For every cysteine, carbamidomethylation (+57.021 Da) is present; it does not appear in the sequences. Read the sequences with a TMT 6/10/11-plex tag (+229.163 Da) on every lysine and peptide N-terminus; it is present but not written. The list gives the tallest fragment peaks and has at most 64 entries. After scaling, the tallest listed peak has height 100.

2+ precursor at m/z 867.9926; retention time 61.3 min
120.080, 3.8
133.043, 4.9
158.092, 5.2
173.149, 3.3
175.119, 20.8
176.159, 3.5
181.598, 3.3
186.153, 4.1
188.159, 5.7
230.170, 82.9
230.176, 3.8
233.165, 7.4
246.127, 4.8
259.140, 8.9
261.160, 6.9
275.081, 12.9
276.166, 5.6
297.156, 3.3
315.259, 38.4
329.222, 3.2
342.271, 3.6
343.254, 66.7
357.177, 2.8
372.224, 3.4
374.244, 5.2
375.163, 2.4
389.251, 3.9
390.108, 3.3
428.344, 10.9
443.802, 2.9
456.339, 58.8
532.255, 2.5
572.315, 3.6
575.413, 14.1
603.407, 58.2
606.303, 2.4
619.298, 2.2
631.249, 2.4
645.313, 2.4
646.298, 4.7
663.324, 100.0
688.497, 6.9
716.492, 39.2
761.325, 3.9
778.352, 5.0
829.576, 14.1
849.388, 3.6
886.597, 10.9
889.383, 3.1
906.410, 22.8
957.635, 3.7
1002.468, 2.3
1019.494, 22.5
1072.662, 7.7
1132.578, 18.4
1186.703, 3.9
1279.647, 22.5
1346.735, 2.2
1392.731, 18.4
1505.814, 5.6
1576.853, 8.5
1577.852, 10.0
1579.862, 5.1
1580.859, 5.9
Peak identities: y1 +R (175.119), y2 +T (276.166), y3 +I (389.251), y5 +GC (606.303), y6 +G (663.324), y7 +D (778.352), y8 +A (849.388), y9 +G (906.410), y10 +L (1019.494), y11 +L (1132.578), y12 +F (1279.647), y13 +L (1392.731), b1 +L (343.254), b2 +L (456.339), b3 +F (603.407), b4 +L (716.492), b5 +L (829.576), b6 +G (886.597), b7 +A (957.635), b8 +D (1072.662), b10 +GG (1186.703), b11 +C (1346.735), y1-NH3 (158.092), y2-NH3 (259.140), y3-NH3 (372.224), y4-NH3 (532.255), y6-H2O (645.313), y6-NH3 (646.298), y7-NH3 (761.325), y9-NH3 (889.383), y10-NH3 (1002.468), a1 (315.259), a2 (428.344), a3 (575.413), a4 (688.497), internal-LF-CO (233.165), internal-LF (261.160), internal-GGC (275.081), internal-LGAD (357.177), internal-LFL (374.244), internal-DGGC (390.108), F immonium (120.080), C(cam) immonium (133.043), tag ion (230.170)
Peptide: LLFLLGADGGCITR
ID confidence: 0.99
Not ruled out: -
Mods: only the fixed ones
Chemical formula: C75[13C]4H132N19[15N]O21S
Explained intensity: 90%
Bonds covered: 13 of 13
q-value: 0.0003
Protein: NADH-ubiquinone oxidoreductase 75 kDa subunit, mitochondrial (Ndufs1, Q66HF1)
Position in protein: 544-557
Observed mass: 1733.971 Da
Stretches of unproven order: none

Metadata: The sample is from Rattus norvegicus. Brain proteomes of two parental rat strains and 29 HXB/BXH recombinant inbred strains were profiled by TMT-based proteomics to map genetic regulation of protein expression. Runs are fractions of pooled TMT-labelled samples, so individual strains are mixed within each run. Sample conditions: material: whole brain. The digestion used trypsin. Spectra were recorded on Orbitrap Fusion using HCD fragmentation.